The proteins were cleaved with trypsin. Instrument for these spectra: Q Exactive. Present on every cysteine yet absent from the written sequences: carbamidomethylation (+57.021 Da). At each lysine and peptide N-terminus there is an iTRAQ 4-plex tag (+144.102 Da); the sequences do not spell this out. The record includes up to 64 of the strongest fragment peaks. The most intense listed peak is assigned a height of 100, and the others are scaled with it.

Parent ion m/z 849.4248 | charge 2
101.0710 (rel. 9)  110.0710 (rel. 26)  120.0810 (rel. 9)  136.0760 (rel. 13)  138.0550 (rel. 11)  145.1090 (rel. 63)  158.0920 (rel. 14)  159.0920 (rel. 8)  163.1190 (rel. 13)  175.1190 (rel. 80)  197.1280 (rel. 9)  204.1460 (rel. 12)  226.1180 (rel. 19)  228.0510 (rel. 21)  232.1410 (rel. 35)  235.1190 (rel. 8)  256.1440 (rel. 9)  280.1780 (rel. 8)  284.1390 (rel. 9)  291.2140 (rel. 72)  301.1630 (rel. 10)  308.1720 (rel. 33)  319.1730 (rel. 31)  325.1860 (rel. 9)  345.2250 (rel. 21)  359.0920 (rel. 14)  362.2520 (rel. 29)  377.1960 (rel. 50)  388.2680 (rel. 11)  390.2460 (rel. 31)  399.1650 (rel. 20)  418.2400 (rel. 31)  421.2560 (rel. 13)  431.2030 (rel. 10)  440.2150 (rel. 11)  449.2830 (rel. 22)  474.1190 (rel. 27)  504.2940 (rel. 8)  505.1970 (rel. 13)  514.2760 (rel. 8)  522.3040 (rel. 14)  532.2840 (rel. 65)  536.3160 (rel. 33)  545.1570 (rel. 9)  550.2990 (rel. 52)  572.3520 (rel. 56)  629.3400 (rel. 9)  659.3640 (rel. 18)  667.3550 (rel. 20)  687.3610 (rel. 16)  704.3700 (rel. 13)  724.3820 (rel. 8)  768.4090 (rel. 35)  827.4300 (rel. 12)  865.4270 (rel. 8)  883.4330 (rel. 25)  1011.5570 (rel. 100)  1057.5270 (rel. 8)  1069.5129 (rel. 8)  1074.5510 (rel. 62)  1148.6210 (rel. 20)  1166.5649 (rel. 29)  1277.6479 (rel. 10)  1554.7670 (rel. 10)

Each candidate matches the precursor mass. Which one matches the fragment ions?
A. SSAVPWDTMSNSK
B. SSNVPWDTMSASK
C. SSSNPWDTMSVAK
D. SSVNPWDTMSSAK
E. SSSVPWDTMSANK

Option: D; peptide: SSVNPWDTMSSAK. Tally of matched b and y ions: 3 for A, 12 for B, 4 for C, 14 for D and 3 for E.

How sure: very high
Annotation:
| m/z | ion |
|---|---|
| 291.2140 | y1 |
| 532.2840 | b4 |
| 145.1090 | cleaved tag |
| 768.4090 | y6 |
| 232.1410 | b1 |
| 536.3160 | y4 |
| 390.2460 | a3 |
| 418.2400 | b3 |
| 319.1730 | b2 |
| 362.2520 | y2 |
| 1166.5649 | y9 |
| 883.4330 | y7 |
| 449.2830 | y3 |
| 345.2250 | y2-NH3 |
| 667.3550 | y5 |
| 399.1650 | int(PWD) |
| 204.1460 | a1 |
| 301.1630 | b2-H2O |
| 629.3400 | b5 |
| 159.0920 | imm W |
| 1069.5129 | y8 |
| 865.4270 | y7-H2O |
| 514.2760 | b4-H2O |